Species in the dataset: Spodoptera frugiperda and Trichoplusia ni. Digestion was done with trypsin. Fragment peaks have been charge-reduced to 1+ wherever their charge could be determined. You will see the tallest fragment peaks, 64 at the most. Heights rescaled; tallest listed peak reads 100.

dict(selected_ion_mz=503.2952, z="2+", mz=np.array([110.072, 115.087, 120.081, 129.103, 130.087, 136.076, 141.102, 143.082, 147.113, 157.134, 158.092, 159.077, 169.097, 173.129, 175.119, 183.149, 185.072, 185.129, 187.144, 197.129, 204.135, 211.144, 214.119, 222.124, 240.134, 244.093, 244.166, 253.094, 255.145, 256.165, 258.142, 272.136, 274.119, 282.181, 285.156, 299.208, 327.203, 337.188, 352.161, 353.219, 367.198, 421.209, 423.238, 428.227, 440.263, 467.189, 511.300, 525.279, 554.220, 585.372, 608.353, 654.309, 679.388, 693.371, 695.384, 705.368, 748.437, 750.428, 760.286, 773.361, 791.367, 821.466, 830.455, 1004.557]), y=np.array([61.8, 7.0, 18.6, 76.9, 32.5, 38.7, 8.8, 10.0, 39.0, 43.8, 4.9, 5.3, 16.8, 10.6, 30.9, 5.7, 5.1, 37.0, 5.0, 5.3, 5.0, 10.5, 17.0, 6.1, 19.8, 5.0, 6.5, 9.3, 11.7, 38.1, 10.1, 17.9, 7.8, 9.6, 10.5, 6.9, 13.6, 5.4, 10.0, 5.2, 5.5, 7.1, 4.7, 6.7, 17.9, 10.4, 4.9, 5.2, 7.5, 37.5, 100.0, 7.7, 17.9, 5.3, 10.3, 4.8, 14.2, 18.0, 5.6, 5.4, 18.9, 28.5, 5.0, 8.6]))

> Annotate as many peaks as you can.
y1+ 175.12, y4+ 440.26, y5+ 511.30, y6+ 608.35, y7+ 679.39, y8+ 750.43, y9+ 821.47, b2+ 185.13, b3+ 256.17, b4+ 327.20, y1-NH3+ 158.09, y2-NH3+ 255.15, y4-NH3+ 423.24, a2+ 157.13, a4+ 299.21, internal AAA 214.12, internal AAP 240.13, internal APAP 337.19

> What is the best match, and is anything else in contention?
#1 ALAAAPAPAPR | secure, 99%